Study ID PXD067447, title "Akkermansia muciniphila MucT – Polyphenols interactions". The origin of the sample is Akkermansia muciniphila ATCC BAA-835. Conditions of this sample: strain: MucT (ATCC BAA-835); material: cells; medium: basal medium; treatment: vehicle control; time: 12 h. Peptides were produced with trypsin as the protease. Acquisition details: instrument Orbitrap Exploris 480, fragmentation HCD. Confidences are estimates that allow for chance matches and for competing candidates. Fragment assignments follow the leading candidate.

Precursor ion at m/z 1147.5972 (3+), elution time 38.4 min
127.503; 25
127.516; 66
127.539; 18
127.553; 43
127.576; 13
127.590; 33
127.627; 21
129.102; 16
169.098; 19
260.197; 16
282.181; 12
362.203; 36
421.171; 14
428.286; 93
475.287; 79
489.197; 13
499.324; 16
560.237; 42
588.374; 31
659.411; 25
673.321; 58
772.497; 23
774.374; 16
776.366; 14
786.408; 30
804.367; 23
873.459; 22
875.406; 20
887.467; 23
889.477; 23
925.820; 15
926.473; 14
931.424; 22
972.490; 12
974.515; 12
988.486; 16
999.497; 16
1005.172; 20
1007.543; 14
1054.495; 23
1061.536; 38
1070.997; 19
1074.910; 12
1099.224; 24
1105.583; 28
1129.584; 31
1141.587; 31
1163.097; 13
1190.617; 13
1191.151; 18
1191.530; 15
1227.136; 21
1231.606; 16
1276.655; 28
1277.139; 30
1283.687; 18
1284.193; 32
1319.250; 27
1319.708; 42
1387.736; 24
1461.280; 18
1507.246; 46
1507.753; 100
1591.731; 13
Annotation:
| m/z | ion |
|---|---|
| 260.197 | y2 |
| 428.286 | y4 |
| 499.324 | y5 |
| 889.477 | y9 |
| 1061.536 | y11 |
| 873.459 | y18++ |
| 999.497 | y20++ |
| 1163.097 | y23++ |
| 1227.136 | y24++ |
| 1283.687 | y25++ |
| 1387.736 | y27++ |
| 1461.280 | y28++ |
| 421.171 | b4 |
| 804.367 | b7 |
| 875.406 | b8 |
| 988.486 | b9 |
| 1231.606 | b11 |
| 926.473 | b16++ |
| 1105.583 | b20++ |
| 1190.617 | b22++ |
| 1276.655 | b24++ |
| 1507.246 | b29++ |
| 129.102 | y1-H2O |
| 786.408 | y17-H2O++ |
| 1141.587 | p-H2O+++ |
| 282.181 | int. PAL |
| 1284.193 | y25++ isotope |
| 1507.753 | b29++ isotope |
Leading candidate: YGAEVFHALKDVLHDRGLSTAVGDEGGFAPALK, 99%
Theoretical neutral mass: 3439.7525 Da
Intensity explained: 44%
Bonds covered: 17 of 32
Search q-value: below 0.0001
Protein's organism: Akkermansia muciniphila
Observed mass: 3439.770 Da
Stretches of unproven order: Y1-E4, V12-L13, H14-D15, G17-T20, A21-V22, G23-D24, E25-F28, P30-A31, L32-K33